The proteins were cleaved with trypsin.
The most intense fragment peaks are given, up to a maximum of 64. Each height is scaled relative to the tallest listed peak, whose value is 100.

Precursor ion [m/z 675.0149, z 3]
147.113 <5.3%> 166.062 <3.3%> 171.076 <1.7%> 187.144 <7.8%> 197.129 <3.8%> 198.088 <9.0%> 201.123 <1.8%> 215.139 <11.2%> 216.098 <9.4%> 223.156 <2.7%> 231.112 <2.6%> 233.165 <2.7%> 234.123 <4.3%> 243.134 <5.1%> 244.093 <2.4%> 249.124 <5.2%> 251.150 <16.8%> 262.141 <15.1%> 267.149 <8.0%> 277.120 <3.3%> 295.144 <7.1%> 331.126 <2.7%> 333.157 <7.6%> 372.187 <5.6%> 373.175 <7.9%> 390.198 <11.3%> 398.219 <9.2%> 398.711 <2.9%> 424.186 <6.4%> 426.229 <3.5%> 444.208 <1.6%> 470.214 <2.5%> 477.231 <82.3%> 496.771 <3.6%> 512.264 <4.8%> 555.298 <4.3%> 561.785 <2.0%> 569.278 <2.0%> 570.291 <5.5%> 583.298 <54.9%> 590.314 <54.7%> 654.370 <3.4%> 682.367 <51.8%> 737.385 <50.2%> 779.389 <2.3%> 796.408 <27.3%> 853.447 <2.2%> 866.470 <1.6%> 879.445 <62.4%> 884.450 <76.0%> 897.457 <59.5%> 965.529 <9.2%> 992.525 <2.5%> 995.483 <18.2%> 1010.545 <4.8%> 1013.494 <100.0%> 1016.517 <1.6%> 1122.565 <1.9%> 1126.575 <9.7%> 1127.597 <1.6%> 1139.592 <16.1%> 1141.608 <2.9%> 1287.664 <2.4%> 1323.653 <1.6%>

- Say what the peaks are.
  {"1013.49": "y8", "477.23": "y4", "884.45": "y7", "879.45": "b8-H2O", "897.46": "b8", "583.30": "b5", "590.31": "y5", "682.37": "b6", "737.39": "y6", "796.41": "b7", "995.48": "y8-H2O", "251.15": "b2", "1139.59": "b10", "262.14": "y2", "390.20": "y3", "215.14": "int(TL)", "1126.58": "y9", "216.10": "int(NT)", "398.22": "b3", "198.09": "int(NT-H2O)", "267.15": "int(FF-CO)", "373.18": "y3-NH3", "187.14": "int(TL-CO)", "333.16": "int(FNA)", "295.14": "int(FF)", "424.19": "int(EFF)", "372.19": "y3-H2O", "570.29": "b10++", "147.11": "y1", "249.12": "int(EF-CO)", "243.13": "int(LE)", "512.26": "b4", "1010.55": "b9", "197.13": "int(TL-H2O)", "496.77": "b9-H2O++", "654.37": "a6", "277.12": "int(EF)", "398.71": "b7++", "331.13": "int(SQD)", "223.16": "a2", "992.53": "b9-H2O", "470.21": "int(HFNA)", "244.09": "int(QD)", "779.39": "b7-NH3", "561.79": "b10-NH3++", "1122.57": "b10-NH3", "201.12": "int(LS)", "444.21": "int(LSQD)", "1323.65": "y11-H2O"}

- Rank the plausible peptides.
  IHFNAVNTLEFFLSQDK [99%]

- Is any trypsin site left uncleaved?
  None.